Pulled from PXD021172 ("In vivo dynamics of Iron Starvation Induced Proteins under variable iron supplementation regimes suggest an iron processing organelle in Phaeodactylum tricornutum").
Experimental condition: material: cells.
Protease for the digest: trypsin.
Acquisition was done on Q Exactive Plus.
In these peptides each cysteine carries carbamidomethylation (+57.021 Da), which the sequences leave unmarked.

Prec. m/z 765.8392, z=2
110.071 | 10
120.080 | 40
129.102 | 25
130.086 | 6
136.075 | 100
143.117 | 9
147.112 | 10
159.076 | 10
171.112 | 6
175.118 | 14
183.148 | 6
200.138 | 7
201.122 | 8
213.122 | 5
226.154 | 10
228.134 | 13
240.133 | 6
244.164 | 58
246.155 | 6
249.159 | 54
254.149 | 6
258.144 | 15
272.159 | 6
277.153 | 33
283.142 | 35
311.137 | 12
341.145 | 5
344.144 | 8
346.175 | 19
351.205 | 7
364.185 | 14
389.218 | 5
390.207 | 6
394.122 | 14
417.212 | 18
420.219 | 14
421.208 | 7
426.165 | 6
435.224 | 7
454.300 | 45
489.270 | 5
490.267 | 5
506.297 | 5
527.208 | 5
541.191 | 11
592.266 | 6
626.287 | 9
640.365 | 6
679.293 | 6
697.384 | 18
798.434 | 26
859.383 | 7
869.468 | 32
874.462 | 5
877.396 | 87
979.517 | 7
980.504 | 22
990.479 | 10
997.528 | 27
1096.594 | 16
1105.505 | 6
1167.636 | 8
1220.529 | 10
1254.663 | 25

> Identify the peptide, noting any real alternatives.
FYDDLPTSGDSTGR (prob. 0.99)

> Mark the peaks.
imm Y (136.075), y9 (877.396), imm F (120.080), a2 (283.142), internal YDD (394.122), y4 (420.219), y1 (175.118), b2 (311.137), b4 (541.191), y12 (1220.529), y10 (990.479), internal DDL (344.144), y9-18 (859.383), y6 (592.266), b3 (426.165), y7 (679.293), y11 (1105.505)

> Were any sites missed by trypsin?
No missed sites.

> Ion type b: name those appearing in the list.
b2, b3 and b4.

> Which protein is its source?
Fumarate hydratase (PTTT1_LOCUS54526, A0A8J9SH13), residues 278 to 291.